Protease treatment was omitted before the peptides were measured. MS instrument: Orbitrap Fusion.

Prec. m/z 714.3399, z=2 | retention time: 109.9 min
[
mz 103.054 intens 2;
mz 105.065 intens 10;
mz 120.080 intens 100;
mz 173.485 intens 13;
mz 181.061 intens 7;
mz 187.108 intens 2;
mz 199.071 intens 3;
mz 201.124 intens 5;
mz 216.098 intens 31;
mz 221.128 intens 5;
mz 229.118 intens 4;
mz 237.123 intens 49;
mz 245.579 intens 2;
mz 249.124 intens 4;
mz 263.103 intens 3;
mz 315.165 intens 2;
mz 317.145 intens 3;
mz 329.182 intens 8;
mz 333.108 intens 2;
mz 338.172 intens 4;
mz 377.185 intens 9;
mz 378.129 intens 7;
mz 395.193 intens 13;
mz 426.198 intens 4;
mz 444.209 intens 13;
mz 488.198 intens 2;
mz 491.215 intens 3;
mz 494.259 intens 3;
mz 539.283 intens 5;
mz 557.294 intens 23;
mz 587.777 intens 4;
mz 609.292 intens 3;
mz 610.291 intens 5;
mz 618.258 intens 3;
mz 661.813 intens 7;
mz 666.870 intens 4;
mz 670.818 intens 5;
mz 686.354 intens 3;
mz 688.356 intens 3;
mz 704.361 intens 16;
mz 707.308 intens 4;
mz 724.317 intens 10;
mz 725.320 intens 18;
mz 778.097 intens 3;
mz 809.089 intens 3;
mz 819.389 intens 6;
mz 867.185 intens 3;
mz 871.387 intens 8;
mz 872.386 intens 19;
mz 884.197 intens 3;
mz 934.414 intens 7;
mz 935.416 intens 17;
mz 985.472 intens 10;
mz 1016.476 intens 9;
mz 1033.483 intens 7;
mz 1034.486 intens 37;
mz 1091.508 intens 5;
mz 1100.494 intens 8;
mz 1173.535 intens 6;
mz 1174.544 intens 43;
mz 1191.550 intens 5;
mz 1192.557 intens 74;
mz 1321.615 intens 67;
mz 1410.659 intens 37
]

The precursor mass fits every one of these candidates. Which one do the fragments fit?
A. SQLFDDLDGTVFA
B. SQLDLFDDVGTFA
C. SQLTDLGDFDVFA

Choose B, SQLDLFDDVGTFA.

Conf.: almost certain, 99%
Annotated peaks:
imm(F): 120.080
b2-NH3: 199.071
int(LD-CO): 201.124
b2: 216.098
int(TF-CO): 221.128
int(LD): 229.118
y2: 237.123
int(TF): 249.124
int(FD): 263.103
b3: 329.182
y3: 338.172
y4-H2O: 377.185
int(FDD): 378.129
y4: 395.193
b4-H2O: 426.198
b4: 444.209
int(DLFD): 491.215
y5: 494.259
b5-H2O: 539.283
b5: 557.294
y6: 609.292
b6-H2O: 686.354
b6: 704.361
y7: 724.317
b7: 819.389
y8: 871.387
b8: 934.414
b9: 1033.483
b11-H2O: 1173.535
b11: 1191.550